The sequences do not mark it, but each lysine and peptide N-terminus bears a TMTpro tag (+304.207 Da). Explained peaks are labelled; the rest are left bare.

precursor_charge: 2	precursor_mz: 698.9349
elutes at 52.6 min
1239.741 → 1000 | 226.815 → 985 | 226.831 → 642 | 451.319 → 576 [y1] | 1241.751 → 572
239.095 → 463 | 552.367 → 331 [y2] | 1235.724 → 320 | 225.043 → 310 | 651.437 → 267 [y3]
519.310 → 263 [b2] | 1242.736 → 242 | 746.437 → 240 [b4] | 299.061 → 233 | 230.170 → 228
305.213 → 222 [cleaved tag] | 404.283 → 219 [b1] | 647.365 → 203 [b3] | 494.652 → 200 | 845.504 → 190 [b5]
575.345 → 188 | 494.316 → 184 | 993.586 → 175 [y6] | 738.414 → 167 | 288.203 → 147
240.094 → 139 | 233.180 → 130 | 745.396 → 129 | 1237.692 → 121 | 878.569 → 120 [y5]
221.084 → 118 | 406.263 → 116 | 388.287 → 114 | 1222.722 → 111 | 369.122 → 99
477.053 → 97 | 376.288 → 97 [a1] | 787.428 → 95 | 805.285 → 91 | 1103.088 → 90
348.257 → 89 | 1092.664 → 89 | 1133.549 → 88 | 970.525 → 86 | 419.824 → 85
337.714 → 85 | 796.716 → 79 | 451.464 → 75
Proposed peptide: VDQVVTK
Confidence: 0.99
Modifications: only the fixed ones; Elemental formula: C50[13C]14H111N11[15N]4O18; Calculated monoisotopic mass: 1395.8583 Da; Intensity explained: 27%; Cleavages seen: 6 of 6; Protein match: ATP-dependent DNA helicase RecQ (recQ, Q6MIE9); Position in protein: 427-433; Organism: Bdellovibrio bacteriovorus; Order not shown by the fragments: none

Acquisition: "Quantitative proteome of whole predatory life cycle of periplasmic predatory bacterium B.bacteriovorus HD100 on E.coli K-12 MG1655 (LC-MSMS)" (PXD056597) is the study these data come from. The sample was obtained from Bdellovibrio bacteriovorus HD100. Sample conditions: strain: HD100 and K-12 MG1655; material: cell pellet; genotype: wild type; medium: Ca/HEPES buffer. enzyme=trypsin. Instrument of acquisition: Orbitrap Fusion Lumos.